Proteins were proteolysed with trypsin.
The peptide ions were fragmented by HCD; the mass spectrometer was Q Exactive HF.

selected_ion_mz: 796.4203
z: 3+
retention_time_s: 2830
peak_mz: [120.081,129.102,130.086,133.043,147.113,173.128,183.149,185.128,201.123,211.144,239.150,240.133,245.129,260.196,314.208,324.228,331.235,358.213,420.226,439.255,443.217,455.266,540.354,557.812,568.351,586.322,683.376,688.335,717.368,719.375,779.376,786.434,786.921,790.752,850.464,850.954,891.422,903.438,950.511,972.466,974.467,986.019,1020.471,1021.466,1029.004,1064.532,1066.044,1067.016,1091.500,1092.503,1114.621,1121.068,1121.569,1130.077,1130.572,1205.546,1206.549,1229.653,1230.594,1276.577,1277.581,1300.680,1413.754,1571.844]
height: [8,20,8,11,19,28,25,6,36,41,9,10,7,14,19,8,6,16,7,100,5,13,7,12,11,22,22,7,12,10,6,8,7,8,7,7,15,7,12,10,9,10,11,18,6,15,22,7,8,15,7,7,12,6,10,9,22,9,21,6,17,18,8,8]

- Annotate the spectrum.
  {"147.113": "y1+ +K", "260.196": "y2+ +L", "331.235": "y3+ +A", "1114.621": "y10+", "557.812": "y10++", "1229.653": "y11+ +D", "1300.680": "y12+ +A", "1413.754": "y13+ +I", "1571.844": "y15+ +SA", "786.434": "y15++", "850.464": "y16++ +Q", "950.511": "y18++ +SL", "986.019": "y19++ +A", "1066.044": "y20++ +C(+57.02)", "1130.077": "y21++ +Q", "688.335": "b6+", "903.438": "b8+ +QS", "974.467": "b9+ +A", "972.466": "b18++", "1029.004": "b19++ +L", "1064.532": "b20++ +A", "1121.068": "b21++ +L", "129.102": "y1-H2O+", "130.086": "y1-NH3+", "314.208": "y3-NH3+", "1121.569": "y21-NH3++", "239.150": "b2-H2O+", "240.133": "b2-NH3+", "120.081": "b2-H2O++", "443.217": "b8-H2O++", "790.752": "precursor-NH3+++", "133.043": "imm(C(cam))", "1130.572": "y21++ isotope"}

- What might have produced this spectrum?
  - KQC(+57.02)ASLQSAIADAEQRGELALK (0.99)

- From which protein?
  Keratin, type II cytoskeletal 59 kDa, component IV (P04260), residues 11 to 32 (other genes whose proteins hold it: 3).